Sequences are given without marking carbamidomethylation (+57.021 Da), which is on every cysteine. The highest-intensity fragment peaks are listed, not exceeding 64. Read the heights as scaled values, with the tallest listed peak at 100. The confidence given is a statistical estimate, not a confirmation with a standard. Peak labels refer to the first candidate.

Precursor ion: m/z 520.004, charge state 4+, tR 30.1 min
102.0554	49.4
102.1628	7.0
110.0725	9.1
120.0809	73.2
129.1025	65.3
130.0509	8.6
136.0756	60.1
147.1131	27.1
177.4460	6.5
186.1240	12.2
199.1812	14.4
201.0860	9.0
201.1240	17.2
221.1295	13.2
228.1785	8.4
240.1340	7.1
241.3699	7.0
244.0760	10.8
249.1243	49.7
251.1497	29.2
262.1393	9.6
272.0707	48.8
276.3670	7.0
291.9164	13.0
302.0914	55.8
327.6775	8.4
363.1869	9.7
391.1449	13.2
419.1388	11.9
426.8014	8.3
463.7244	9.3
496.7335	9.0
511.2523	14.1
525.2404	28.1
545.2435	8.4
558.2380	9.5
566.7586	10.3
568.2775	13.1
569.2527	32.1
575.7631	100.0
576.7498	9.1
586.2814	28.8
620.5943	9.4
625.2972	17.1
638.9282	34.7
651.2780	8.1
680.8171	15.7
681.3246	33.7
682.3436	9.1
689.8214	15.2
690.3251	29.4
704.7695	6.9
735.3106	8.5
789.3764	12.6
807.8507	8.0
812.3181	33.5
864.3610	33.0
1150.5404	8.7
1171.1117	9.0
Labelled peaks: y1 +K 147.1131; y2 +D 262.1393; y3 +T 363.1869; y6 +ENE 735.3106; y7 +E 864.3610; y8^2+ +K 496.7335; y9^2+ +G 525.2404; y10^2+ +T 575.7631; y11^2+ +V 625.2972; y12^2+ +E 689.8214; b5 586.2814; y1-18 129.1025; y10-18^2+ 566.7586; y12-18^2+ 680.8171; b2-17 240.1340; b2-18^2+ 120.0809; b5-18 568.2775; b5-17 569.2527; b6-17 682.3436; imm. E 102.0554
Candidate: QKAEEIEVTGKEENETDK - very high
Explained intensity: 45%

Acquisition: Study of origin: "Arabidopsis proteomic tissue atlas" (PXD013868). The sample derives from Arabidopsis thaliana. Conditions of this sample: strain: Columbia-0; genotype: wild type. Cleaved with trypsin. How were the spectra acquired? On Q Exactive HF, using HCD.